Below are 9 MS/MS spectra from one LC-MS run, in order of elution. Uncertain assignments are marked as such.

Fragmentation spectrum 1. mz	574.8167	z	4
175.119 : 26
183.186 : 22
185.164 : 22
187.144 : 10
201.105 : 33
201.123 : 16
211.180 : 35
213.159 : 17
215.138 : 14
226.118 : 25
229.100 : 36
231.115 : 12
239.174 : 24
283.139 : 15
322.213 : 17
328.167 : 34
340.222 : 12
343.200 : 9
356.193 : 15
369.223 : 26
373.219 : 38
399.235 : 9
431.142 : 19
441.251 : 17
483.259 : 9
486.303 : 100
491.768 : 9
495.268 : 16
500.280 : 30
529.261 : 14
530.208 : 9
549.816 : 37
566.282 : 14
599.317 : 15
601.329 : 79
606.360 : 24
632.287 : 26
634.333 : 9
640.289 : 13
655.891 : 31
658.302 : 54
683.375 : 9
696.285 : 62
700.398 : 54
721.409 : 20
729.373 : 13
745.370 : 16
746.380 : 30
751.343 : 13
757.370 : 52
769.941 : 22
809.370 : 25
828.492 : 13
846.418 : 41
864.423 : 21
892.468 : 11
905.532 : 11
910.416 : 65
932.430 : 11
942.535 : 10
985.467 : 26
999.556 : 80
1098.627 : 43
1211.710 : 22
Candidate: VKDADEVPMVLVGNKVDLPTR as its M+1 isotope [99%]
Molecular formula: C100H171N27O32S
Matched peaks: 175.119 -> y1, 185.164 -> int(VL-28), 201.105 -> int(PM-28), 213.159 -> int(VL), 229.100 -> int(PM), 231.115 -> int(MV), 328.167 -> int(VPM), 343.200 -> b3, 356.193 -> y3-17, 373.219 -> y3, 399.235 -> int(VGNK), 431.142 -> int(DADE), 441.251 -> int(PMVL), 486.303 -> y4, 491.768 -> y9-17^2+, 500.280 -> y9^2+, 529.261 -> b5, 549.816 -> y10^2+, 599.317 -> b11^2+, 601.329 -> y5, 606.360 -> y11^2+, 640.289 -> b6-18, 655.891 -> y12^2+, 658.302 -> b6, 683.375 -> y6-17, 700.398 -> y6, 721.409 -> y13^2+, 729.373 -> a7, 757.370 -> b7, 769.941 -> y14^2+, 828.492 -> y7, 942.535 -> y8, 985.467 -> b9, 999.556 -> y9, 1098.627 -> y10, 1211.710 -> y11

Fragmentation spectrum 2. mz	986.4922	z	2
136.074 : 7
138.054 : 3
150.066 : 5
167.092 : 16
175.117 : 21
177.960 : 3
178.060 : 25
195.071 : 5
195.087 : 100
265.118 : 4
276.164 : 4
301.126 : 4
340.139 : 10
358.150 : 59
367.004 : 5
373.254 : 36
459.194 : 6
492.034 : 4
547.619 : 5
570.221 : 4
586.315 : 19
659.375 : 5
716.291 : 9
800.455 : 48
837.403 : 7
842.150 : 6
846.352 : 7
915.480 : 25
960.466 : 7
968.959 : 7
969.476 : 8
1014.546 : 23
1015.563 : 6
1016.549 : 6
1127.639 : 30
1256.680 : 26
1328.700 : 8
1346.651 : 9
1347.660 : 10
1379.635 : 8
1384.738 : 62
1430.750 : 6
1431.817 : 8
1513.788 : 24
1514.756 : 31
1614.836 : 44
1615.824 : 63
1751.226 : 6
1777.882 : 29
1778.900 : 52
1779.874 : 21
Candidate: GHYTEGAELVDNVVDVVR [75%]
Matched peaks: 136.074 -> imm Y, 167.092 -> a2, 175.117 -> y1, 195.087 -> b2, 265.118 -> int(YT), 301.126 -> int(HY), 340.139 -> b3-18, 358.150 -> b3, 373.254 -> y3, 459.194 -> b4, 570.221 -> b5-18, 716.291 -> b7, 800.455 -> y7, 915.480 -> y8, 1014.546 -> y9, 1127.639 -> y10, 1256.680 -> y11, 1384.738 -> y13, 1513.788 -> y14, 1614.836 -> y15, 1777.882 -> y16, 1778.900 -> y16 M+1, 1779.874 -> b17-18

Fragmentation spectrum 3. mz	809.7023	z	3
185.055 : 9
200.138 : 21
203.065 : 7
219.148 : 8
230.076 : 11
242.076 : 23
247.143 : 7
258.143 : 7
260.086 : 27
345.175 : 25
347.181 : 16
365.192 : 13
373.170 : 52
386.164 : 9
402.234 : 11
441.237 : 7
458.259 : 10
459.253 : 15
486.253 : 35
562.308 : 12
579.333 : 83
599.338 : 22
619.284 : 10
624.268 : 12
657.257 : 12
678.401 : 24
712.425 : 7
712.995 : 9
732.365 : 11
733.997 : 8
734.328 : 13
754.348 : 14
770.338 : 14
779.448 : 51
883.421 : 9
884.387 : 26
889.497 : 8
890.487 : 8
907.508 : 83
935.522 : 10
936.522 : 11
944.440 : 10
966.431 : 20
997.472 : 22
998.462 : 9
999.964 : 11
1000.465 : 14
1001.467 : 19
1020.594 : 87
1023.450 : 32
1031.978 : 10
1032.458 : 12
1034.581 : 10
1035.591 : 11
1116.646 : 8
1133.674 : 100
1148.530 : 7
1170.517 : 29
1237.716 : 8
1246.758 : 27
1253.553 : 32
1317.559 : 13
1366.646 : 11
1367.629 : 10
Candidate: NLHGDSPYLIM[Oxidation]FGPDIC[Carbamidomethyl]GPGTK + a sodium ion in place of a proton (+21.982 Da) (site open) [90%]
Matched peaks: 200.138 -> a2, 242.076 -> int(GDS-18), 260.086 -> int(GDS), 347.181 -> b3-18, 365.192 -> b3, 402.234 -> y4, 459.253 -> y5, 619.284 -> y6, 624.268 -> b6, 732.365 -> y7, 733.997 -> y20^3+, 734.328 -> y20^3+ M+1, 884.387 -> b8, 966.431 -> y9, 997.472 -> b9, 1023.450 -> y10, 1148.530 -> y21-17^2+, 1170.517 -> y11, 1253.553 -> y12-64, 1317.559 -> y12, 1366.646 -> y13-64

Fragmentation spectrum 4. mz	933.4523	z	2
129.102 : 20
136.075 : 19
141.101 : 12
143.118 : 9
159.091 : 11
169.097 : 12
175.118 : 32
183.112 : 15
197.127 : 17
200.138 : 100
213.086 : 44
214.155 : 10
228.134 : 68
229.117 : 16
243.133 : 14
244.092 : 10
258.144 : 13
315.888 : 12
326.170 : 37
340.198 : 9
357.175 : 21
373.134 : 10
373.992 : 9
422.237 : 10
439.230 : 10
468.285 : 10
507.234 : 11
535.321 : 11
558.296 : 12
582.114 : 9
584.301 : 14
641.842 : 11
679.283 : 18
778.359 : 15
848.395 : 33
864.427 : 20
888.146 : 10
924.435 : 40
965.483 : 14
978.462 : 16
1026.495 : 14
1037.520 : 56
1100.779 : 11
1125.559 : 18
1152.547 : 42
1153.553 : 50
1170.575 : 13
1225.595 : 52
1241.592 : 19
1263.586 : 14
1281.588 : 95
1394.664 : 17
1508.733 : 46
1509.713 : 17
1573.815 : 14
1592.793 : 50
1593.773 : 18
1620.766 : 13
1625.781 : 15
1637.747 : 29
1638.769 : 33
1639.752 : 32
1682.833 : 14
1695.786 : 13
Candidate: NIENIEDINEELYTR as its M+1 isotope [99%]
Molecular formula: C79H125N21O31
Matched peaks: 136.075 -> imm Y, 175.118 -> y1, 200.138 -> a2, 228.134 -> b2, 229.117 -> int(DI), 243.133 -> int(IE), 244.092 -> int(EN), 357.175 -> b3, 373.134 -> int(NEE), 439.230 -> y3, 584.301 -> b5, 924.435 -> y7, 1037.520 -> y8, 1152.547 -> y9, 1153.553 -> y9 M+1, 1263.586 -> y10-18, 1281.588 -> y10, 1394.664 -> y11, 1637.747 -> y13

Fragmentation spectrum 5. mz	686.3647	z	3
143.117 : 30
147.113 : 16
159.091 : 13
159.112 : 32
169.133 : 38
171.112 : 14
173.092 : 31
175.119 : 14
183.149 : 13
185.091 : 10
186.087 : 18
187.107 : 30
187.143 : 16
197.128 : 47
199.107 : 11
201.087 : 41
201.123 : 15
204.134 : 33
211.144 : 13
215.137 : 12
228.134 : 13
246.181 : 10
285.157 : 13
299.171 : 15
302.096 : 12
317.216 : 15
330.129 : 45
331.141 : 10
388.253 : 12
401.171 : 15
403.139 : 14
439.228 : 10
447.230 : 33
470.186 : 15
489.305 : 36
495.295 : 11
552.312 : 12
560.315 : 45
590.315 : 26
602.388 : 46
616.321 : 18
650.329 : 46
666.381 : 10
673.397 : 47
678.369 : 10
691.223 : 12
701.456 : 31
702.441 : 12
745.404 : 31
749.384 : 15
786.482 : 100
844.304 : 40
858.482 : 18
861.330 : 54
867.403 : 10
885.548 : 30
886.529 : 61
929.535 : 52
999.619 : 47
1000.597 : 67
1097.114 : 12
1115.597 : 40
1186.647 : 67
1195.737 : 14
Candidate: GLC[Carbamidomethyl]GAC[Carbamidomethyl]NQPVIGQVITALGK as its M+1 isotope [99%]
Molecular formula: C87H150N26O27S2
Matched peaks: 143.117 -> a2, 147.113 -> y1, 159.112 -> y3^2+, 171.112 -> b2, 187.107 -> y2-17, 204.134 -> y2, 285.157 -> int(GQV), 299.171 -> int(IGQ), 317.216 -> y3, 331.141 -> b3, 388.253 -> y4, 403.139 -> int(C[Carbamidomethyl]NQ), 439.228 -> int(NQPV), 489.305 -> y5, 495.295 -> int(PVIGQ), 602.388 -> y6, 701.456 -> y7, 844.304 -> b8-17, 861.330 -> b8, 886.529 -> y9, 999.619 -> y10, 1195.737 -> y12

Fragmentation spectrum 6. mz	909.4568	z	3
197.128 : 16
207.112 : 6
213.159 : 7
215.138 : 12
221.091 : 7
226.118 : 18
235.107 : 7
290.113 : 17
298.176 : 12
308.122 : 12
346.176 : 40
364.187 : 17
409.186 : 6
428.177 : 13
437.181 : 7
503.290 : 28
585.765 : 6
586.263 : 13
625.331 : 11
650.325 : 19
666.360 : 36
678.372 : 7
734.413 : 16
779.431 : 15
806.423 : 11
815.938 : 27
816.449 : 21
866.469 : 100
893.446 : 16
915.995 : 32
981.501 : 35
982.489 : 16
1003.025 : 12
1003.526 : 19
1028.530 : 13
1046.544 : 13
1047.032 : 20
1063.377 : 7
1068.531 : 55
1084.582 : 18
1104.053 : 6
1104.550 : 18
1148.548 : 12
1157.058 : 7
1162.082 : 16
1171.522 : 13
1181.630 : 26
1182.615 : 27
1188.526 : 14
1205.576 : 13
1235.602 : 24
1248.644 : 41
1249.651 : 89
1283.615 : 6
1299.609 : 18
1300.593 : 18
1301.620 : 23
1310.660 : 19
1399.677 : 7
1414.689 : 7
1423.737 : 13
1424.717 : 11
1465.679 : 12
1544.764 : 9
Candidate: LVSC[Carbamidomethyl]GSHSGTTTLLELSDSLYSLQR as its M+2 isotope [99%]
Molecular formula: C115H190N32O42S
Matched peaks: 213.159 -> b2, 346.176 -> int(SLY-18), 364.187 -> int(SLY), 503.290 -> y4, 585.765 -> b12-18^2+, 586.263 -> b6-18, 666.360 -> y5, 779.431 -> y6, 866.469 -> y7, 981.501 -> y8, 1068.531 -> y9, 1104.550 -> y20^2+, 1181.630 -> y10, 1188.526 -> b12, 1283.615 -> b13-18, 1301.620 -> b13, 1310.660 -> y11, 1414.689 -> b14, 1423.737 -> y12

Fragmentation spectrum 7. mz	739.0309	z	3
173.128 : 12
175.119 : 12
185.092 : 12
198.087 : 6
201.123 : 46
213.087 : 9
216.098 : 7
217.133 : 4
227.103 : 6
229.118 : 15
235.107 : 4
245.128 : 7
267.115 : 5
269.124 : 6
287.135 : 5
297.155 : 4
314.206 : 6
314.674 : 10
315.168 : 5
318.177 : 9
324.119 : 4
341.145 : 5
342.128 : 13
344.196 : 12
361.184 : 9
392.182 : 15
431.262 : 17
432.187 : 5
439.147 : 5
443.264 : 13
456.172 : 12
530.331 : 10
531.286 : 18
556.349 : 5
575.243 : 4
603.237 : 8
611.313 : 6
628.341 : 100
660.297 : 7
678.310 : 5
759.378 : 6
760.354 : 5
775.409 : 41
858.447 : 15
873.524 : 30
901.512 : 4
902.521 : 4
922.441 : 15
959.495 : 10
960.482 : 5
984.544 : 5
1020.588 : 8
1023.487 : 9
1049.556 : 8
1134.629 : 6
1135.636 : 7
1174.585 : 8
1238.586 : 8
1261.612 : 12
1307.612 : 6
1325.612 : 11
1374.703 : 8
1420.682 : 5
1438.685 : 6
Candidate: not identified

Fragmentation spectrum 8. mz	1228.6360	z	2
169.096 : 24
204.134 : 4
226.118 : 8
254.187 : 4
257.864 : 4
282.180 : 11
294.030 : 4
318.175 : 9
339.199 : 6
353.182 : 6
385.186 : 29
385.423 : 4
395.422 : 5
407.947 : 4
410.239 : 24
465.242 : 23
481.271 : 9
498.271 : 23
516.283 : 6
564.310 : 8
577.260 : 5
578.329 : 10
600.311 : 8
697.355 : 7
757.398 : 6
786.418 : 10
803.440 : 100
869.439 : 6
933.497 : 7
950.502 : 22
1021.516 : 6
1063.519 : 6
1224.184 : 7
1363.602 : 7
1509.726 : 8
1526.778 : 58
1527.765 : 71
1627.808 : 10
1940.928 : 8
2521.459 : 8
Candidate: ISFPAIQATPSFSSAFPQIFNGK as its M+1 isotope [90%]
Molecular formula: C116H171N27O32
Matched peaks: 169.096 -> int(PA), 204.134 -> y2, 226.118 -> int(PQ), 282.180 -> int(PAI), 318.175 -> y3, 410.239 -> int(PAIQ), 465.242 -> y4, 498.271 -> b5-18, 516.283 -> b5, 577.260 -> int(PSFSSA), 578.329 -> y5, 600.311 -> int(PQIFN), 786.418 -> y7-17, 803.440 -> y7, 933.497 -> y8-17, 950.502 -> y8, 1509.726 -> y14-17, 1526.778 -> y14, 1627.808 -> y15

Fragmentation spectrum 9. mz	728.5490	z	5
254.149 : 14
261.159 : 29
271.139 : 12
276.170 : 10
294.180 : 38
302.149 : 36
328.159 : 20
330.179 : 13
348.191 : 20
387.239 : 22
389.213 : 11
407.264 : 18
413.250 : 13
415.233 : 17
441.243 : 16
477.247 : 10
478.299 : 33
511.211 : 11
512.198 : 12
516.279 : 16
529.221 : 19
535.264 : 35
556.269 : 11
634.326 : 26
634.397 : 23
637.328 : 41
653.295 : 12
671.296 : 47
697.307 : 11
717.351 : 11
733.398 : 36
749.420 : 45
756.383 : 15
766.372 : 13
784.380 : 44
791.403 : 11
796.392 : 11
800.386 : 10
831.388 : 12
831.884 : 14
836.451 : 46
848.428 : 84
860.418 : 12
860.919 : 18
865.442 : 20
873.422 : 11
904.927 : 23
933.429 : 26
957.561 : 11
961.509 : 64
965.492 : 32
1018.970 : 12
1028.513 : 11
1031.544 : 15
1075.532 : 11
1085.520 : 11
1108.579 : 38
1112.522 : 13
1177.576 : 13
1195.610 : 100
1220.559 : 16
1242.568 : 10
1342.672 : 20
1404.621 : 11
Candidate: AAQGIDDIPFGITSNTDIFKEYEM[Oxidation]ESDGVALFK as its M+1 isotope [85%] / AAQGIDDIPFGITSN[Deamidated]TDIFKEYEM[Oxidation]ESDGVALFK [10%]
Either deamidation, or the instrument picked a heavier isotope.
Molecular formula: C162H245N37O56S
Matched peaks under the best match: 271.139 -> b3, 276.170 -> y2-18, 294.180 -> y2, 302.149 -> int(PFG), 328.159 -> b4, 407.264 -> y3, 413.250 -> a5, 415.233 -> int(IPFG), 441.243 -> b5, 478.299 -> y4, 516.279 -> int(PFGIT), 556.269 -> b6, 634.397 -> y6, 653.295 -> b7-18, 671.296 -> b7, 749.420 -> y7, 756.383 -> a8, 766.372 -> b8-18, 784.380 -> b8, 831.388 -> y14^2+, 831.884 -> y14^2+ M+1, 836.451 -> y8, 904.927 -> y15^2+, 965.492 -> y9, 1018.970 -> y17^2+, 1028.513 -> b10, 1085.520 -> b11, 1112.522 -> y10, 1177.576 -> y11-64, 1220.559 -> y21^2+, 1404.621 -> y12

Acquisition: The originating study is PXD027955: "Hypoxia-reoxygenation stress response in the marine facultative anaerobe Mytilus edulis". Biological source: Mytilus edulis. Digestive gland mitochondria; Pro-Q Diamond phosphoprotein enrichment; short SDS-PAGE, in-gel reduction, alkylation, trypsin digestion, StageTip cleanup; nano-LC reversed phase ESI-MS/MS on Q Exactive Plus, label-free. Recorded for this sample: material: digestive gland mitochondria; extract: phosphoprotein enrichment; treatment: hypoxia-reoxygenation (10 min anoxia, 15 min reoxygenation). Proteins were proteolysed with trypsin.